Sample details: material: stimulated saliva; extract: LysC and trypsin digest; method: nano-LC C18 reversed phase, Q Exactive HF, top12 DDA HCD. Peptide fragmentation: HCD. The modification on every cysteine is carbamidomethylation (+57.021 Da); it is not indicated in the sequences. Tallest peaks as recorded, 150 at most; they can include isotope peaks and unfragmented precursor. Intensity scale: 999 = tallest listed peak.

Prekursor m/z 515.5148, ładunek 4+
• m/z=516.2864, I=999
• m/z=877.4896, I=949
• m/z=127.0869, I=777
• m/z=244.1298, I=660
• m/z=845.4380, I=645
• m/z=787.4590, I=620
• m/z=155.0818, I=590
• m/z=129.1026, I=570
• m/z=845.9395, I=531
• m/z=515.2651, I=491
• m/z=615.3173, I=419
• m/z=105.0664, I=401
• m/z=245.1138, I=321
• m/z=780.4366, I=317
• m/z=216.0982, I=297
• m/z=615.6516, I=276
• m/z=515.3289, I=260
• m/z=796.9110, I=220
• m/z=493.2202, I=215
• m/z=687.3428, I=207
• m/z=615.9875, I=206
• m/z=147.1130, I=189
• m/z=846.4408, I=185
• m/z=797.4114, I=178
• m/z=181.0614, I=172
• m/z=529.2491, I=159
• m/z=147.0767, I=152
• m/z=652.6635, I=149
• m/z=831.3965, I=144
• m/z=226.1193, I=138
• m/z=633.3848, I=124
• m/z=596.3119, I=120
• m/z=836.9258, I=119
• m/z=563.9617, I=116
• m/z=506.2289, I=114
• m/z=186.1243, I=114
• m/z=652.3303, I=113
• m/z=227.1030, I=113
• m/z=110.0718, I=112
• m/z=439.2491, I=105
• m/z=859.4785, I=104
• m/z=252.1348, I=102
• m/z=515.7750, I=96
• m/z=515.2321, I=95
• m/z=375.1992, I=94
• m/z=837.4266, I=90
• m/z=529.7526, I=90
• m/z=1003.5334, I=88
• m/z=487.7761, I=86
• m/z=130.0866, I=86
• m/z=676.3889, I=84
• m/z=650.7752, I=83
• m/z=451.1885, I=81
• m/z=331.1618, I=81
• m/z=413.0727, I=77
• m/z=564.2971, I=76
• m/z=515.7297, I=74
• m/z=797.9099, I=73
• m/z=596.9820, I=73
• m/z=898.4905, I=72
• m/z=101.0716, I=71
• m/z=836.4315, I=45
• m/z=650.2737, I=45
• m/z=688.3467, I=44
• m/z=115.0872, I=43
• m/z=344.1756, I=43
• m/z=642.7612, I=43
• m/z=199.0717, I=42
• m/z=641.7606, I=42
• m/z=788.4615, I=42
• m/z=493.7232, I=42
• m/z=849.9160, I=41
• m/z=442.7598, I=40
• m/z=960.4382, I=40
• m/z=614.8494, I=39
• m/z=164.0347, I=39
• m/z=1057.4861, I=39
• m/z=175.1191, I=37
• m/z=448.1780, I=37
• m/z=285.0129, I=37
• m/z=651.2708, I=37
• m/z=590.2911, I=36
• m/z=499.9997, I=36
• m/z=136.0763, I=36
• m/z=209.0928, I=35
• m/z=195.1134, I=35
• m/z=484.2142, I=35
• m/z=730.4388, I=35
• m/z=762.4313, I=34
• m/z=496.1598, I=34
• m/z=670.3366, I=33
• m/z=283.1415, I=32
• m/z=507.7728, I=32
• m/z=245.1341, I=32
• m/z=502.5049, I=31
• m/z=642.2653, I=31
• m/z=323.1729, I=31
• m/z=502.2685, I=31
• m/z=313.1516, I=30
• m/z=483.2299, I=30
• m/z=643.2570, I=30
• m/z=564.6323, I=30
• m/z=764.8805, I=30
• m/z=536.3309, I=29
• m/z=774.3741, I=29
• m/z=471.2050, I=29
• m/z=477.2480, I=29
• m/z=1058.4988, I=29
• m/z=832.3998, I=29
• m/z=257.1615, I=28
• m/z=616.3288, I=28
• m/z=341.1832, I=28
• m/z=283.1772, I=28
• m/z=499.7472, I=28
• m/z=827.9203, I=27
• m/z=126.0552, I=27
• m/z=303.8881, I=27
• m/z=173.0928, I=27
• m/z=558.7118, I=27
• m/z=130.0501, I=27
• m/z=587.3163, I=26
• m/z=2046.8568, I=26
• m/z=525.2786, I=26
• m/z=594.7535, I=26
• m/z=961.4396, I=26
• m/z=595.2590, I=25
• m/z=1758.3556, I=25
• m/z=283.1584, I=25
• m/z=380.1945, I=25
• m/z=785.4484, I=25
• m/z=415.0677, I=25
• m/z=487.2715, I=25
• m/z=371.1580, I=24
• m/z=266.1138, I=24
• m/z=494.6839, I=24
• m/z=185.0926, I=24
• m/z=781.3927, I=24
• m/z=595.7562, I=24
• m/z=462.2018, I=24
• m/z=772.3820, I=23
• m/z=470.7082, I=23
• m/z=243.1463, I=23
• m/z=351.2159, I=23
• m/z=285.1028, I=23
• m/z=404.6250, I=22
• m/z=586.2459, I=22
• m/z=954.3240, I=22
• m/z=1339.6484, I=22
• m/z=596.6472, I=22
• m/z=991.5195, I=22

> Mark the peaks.
y1 at 147.11, y4 at 375.20, y5++ at 252.13, y6 at 590.29, y7 at 687.34, y7++ at 344.18, y8 at 774.37, y9 at 831.40, y10 at 960.44, y11 at 1057.49, y11++ at 529.25, y14++ at 670.34, y16++ at 796.91, y17++ at 845.44, y17+++ at 563.96, y18+++ at 596.31, y19+++ at 615.32, b2 at 216.10, y1-H2O at 129.10, y1-NH3 at 130.09, y2-H2O at 243.15, y2-NH3 at 244.13, y17-H2O++ at 836.43, y17-NH3++ at 836.93, b2-NH3 at 199.07, int(QGP) at 283.14, int(PGK) at 283.18, int(PSQ) at 313.15, int(PPR) at 351.22, int(PEGS) at 371.16, int(QGPP) at 380.19, int(PRPGK) at 536.33, int(PPRPGK) at 633.38, imm. Q at 101.07, y2-NH3 13C at 245.13, y11++ 13C at 529.75, y17+++ 13C at 564.30, y17+++ 13C2 at 564.63, y18+++ 13C at 596.65, y19+++ 13C at 615.65, y19+++ 13C2 at 615.99, y7 13C at 688.35, y16++ 13C at 797.41, y16++ 13C2 at 797.91, y9 13C at 832.40, y17-NH3++ 13C at 837.43, y17++ 13C at 845.94, y17++ 13C2 at 846.44, y10 13C at 961.44, y11 13C at 1058.50

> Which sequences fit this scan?
SQGPPPRPGKPEGSPSQGGNK - 99%